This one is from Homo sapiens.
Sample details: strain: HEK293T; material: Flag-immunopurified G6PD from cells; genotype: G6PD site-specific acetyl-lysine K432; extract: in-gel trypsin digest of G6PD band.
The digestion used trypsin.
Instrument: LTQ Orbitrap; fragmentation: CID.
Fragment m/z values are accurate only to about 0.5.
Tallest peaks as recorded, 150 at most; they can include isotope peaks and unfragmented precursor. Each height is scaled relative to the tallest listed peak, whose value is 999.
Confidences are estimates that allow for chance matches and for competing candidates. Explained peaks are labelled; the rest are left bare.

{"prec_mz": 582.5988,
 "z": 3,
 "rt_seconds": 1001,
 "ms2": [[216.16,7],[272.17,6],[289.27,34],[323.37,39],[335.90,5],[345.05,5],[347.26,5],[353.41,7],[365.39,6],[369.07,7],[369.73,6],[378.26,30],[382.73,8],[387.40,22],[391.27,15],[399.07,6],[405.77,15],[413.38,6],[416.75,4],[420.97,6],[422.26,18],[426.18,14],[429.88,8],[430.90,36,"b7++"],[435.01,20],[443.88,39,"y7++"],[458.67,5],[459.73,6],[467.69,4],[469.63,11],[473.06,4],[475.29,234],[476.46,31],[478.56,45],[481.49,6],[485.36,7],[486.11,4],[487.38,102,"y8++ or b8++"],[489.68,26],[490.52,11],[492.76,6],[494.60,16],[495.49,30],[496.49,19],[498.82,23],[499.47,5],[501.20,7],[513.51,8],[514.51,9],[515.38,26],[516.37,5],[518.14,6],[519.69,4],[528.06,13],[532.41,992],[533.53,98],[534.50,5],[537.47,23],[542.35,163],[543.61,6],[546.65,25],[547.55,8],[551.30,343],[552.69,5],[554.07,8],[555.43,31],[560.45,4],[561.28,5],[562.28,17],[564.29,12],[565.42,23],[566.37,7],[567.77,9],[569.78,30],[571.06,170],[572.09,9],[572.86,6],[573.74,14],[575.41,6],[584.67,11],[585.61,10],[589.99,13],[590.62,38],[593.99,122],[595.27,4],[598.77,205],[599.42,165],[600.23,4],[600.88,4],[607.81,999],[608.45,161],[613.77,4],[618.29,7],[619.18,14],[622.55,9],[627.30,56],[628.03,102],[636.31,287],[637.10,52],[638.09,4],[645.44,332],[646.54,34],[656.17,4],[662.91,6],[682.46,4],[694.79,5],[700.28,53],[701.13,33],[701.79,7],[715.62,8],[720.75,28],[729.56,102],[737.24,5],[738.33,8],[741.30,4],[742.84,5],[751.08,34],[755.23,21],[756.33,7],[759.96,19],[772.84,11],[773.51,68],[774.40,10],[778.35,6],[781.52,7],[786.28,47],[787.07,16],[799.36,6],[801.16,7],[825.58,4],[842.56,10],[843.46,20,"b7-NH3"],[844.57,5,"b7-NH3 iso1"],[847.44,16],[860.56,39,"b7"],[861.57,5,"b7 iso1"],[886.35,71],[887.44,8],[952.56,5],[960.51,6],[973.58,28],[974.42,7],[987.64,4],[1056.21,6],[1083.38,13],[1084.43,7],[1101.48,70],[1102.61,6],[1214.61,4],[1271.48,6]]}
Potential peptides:
#1 SC(+57.02)PQWNSLSTC(+57.02)HIR [0.90]
Modifications: carbamidomethylation on C2 and carbamidomethylation on C11; Monoisotopic mass: 1744.7774 Da; Precursor error: -1.6 ppm; Matched intensity: 4%; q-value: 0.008; Source protein: DNA damage-regulated autophagy modulator protein 1 (DRAM1, Q8N682); Residues: 147-160; Residues the ladder does not order: S1-S7, L8-R14